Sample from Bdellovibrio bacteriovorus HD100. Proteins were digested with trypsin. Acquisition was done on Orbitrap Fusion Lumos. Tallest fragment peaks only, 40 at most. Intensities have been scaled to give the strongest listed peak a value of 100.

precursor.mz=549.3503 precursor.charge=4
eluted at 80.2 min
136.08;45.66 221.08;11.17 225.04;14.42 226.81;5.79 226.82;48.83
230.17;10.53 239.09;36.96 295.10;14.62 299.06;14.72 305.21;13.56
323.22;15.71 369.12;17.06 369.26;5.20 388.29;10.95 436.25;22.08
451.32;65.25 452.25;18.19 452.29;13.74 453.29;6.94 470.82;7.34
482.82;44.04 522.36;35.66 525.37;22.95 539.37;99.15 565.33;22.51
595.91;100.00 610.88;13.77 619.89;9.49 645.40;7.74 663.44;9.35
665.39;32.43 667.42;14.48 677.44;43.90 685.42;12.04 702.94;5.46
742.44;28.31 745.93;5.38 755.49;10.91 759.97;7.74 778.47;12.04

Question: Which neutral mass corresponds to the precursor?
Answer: Neutral mass: 2193.372 Da; formula: (m/z − 1.00728) × 4.

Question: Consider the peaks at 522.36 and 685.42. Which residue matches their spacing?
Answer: The spacing of 163.06 matches tyrosine (Y), whose residue mass is 163.06.

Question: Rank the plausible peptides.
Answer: [+304.2071]-K[+304.2071]LNLLYVGYAK[+304.2071]
Certainty: 0.99
Next best: none found

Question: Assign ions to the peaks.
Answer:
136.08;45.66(immonium Y) 221.08;11.17(n/a) 225.04;14.42(n/a) 226.81;5.79(n/a) 226.82;48.83(n/a)
230.17;10.53(n/a) 239.09;36.96(n/a) 295.10;14.62(n/a) 299.06;14.72(n/a) 305.21;13.56(intact tag)
323.22;15.71(n/a) 369.12;17.06(n/a) 369.26;5.20(b1++) 388.29;10.95(n/a) 436.25;22.08(n/a)
451.32;65.25(y1+) 452.25;18.19(n/a) 452.29;13.74(n/a) 453.29;6.94(n/a) 470.82;7.34(n/a)
482.82;44.04(b3++) 522.36;35.66(y2+) 525.37;22.95(n/a) 539.37;99.15(b4++) 565.33;22.51(n/a)
595.91;100.00(b5++) 610.88;13.77(n/a) 619.89;9.49(n/a) 645.40;7.74(n/a) 663.44;9.35(n/a)
665.39;32.43(n/a) 667.42;14.48(n/a) 677.44;43.90(b6++) 685.42;12.04(y3+) 702.94;5.46(n/a)
742.44;28.31(y4+) 745.93;5.38(n/a) 755.49;10.91(b8++) 759.97;7.74(n/a) 778.47;12.04(n/a)

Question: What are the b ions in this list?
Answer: b1, b3, b4, b5, b6 and b8.

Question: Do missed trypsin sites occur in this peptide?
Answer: Missed after K1; count 1.

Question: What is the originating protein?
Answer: Sco1/SenC family protein (Bd3223, Q6MID8), residues 78 to 88.

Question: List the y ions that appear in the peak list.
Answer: y1, y2, y3 and y4.